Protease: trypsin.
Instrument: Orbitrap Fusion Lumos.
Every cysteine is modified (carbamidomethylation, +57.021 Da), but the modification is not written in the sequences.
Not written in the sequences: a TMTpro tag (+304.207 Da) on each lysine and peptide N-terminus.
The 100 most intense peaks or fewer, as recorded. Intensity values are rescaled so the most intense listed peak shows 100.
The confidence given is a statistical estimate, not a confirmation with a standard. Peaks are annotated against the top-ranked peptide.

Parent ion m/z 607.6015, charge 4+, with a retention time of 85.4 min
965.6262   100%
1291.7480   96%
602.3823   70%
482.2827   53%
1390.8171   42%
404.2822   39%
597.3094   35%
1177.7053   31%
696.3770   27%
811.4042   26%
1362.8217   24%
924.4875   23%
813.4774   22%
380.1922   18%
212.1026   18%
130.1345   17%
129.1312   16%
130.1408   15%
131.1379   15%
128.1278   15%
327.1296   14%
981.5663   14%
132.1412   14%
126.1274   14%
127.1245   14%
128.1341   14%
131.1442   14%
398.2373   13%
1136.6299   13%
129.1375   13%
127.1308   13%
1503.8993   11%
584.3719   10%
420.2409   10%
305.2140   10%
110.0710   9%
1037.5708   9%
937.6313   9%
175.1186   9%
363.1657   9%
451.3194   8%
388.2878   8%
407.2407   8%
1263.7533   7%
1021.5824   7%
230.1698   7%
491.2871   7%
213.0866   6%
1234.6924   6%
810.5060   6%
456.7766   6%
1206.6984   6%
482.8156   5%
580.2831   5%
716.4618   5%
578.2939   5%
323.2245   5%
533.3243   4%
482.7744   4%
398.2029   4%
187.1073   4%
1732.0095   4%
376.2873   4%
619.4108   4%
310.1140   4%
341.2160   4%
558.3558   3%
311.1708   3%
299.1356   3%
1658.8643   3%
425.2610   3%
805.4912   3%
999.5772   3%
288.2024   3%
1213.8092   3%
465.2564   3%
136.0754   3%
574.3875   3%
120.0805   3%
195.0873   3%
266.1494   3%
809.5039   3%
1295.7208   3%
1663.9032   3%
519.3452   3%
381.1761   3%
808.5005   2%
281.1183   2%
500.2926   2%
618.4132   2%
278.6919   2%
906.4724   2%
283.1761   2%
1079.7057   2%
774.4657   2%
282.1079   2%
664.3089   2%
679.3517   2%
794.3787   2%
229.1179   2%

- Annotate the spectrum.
    175.1186 y1 +R
  288.2024 y2 +I
  425.2610 y3 +H
  482.2827 y4 +G
  597.3094 y5 +N(+0.98)
  696.3770 y6 +V
  811.4042 y7 +D
  924.4875 y8 +L
  1037.5708 y9 +L
  1136.6299 y10 +V
  420.2409 b1 +D
  533.3243 b2 +I
  965.6262 b3 +K
  1177.7053 b5 +PD
  1291.7480 b6 +N
  1390.8171 b7 +V
  1503.8993 b8 +L
  1732.0095 b10 +LD
  465.2564 y4-NH3
  580.2831 y5-NH3
  679.3517 y6-NH3
  794.3787 y7-NH3
  906.4724 y8-H2O
  937.6313 a3
  1263.7533 a6
  1362.8217 a7
  195.0873 internal GH
  213.0866 internal PD
  229.1179 internal LD
  310.1140 internal N(+0.98)GH
  327.1296 internal PDN
  110.0710 H immonium
  305.2140 cleaved tag
  126.1274 tag reporter
  127.1245 tag reporter
  127.1308 tag reporter
  128.1278 tag reporter
  128.1341 tag reporter
  129.1312 tag reporter
  129.1375 tag reporter
  130.1345 tag reporter
  130.1408 tag reporter
  131.1379 tag reporter
  131.1442 tag reporter
  132.1412 tag reporter

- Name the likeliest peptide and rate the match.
    DIKPDNVLLDVN(+0.98)GHIR | very strong

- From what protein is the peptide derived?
  Serine/threonine-protein kinase MRCK beta (Cdc42bpb, Q7TT50), residues 200 to 215.

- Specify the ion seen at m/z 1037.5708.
  The peak at m/z 1037.5708 comes from y9, that is, the last 9 residues (LLDVNGHIR), charge 1+.

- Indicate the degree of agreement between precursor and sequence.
  Against the calculated m/z of 607.6017, the error is -0.4 ppm.